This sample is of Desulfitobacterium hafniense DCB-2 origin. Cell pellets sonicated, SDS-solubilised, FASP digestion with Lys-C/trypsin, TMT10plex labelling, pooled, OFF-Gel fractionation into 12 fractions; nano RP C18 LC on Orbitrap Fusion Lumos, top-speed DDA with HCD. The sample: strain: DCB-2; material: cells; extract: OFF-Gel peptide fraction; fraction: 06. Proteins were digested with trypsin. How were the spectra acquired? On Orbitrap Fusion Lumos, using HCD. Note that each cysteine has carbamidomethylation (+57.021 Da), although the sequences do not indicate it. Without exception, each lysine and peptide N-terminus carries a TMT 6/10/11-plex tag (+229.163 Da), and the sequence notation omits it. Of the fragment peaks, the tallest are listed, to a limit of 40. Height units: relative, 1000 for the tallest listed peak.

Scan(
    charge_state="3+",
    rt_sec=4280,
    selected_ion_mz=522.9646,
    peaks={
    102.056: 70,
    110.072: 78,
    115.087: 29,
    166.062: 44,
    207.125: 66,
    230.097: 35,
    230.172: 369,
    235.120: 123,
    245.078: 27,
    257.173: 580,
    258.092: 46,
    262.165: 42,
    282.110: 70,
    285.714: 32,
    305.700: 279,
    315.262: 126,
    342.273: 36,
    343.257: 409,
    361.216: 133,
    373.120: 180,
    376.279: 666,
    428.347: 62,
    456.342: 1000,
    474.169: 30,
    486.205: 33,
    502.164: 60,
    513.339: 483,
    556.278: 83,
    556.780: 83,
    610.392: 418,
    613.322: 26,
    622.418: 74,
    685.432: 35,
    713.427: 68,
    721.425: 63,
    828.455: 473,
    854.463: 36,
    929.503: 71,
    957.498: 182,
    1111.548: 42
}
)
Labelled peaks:
  376.279 y1 +K
  513.339 y2 +H
  257.173 y2 2+
  610.392 y3 +P
  305.700 y3 2+
  854.463 y5 +DE
  1111.548 y7 +PC
  556.278 y7 2+
  343.257 b1 +I
  456.342 b2 +L
  713.427 b4 +PC
  828.455 b5 +D
  957.498 b6 +E
  721.425 y4-H2O
  361.216 y4-H2O 2+
  315.262 a1
  428.347 a2
  685.432 a4
  929.503 a6
  207.125 int. PH-CO
  230.097 int. PC-CO
  235.120 int. PH
  245.078 int. DE
  258.092 int. PC
  373.120 int. PCD
  486.205 int. LPCD
  502.164 int. PCDE
  102.056 imm E
  110.072 imm H
  230.172 intact tag
  556.780 y7 2+ iso1
Leading candidate: ILPCDEPHK [99%]
Molecular formula: C64[13C]8H117N15[15N]2O19S
Matched intensity: 94%
Cleavages seen: 7 of 8
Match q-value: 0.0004
Organism: Desulfitobacterium hafniense
Order not shown by the fragments: P3-C4